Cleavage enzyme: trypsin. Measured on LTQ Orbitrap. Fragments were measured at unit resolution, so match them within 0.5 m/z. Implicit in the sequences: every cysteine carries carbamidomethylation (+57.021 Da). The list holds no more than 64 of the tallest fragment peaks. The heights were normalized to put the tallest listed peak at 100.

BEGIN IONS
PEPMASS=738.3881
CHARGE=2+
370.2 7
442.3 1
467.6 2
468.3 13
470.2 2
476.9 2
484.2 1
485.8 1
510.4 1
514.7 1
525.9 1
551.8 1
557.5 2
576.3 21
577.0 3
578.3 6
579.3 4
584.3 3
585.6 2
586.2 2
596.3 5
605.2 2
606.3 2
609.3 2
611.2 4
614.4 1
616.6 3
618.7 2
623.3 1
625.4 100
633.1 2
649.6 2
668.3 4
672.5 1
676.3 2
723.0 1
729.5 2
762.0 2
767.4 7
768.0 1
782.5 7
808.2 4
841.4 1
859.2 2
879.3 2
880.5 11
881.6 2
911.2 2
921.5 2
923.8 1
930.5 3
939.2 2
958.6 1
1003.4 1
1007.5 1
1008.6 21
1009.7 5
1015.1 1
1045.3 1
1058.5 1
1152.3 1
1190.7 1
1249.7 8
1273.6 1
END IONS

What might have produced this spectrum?
LLPCALVLQPS(ph)GK, 99%

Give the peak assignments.
y4-98 = 370.2, y4 = 468.3, y11-98^2 = 576.3, y5-18 = 578.3, y5 = 596.3, y6-98 = 611.2, y11^2 = 625.4, b6 = 668.3, b7 = 767.4, y7 = 808.2, b8 = 880.5, b8 13C = 881.6, b9 = 1008.6, b9 13C = 1009.7, y11 = 1249.7

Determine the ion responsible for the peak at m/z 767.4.
The peak at m/z 767.4 comes from b7, that is, the first 7 residues (LLPCALV), charge 1+.

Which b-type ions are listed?
b6, b7, b8 and b9.

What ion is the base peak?
The peak at m/z 625.4 is assigned to y11^2, which represents the last 11 residues (PCALVLQPSGK), charge 2+.

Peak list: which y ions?
y4, y5, y7 and y11.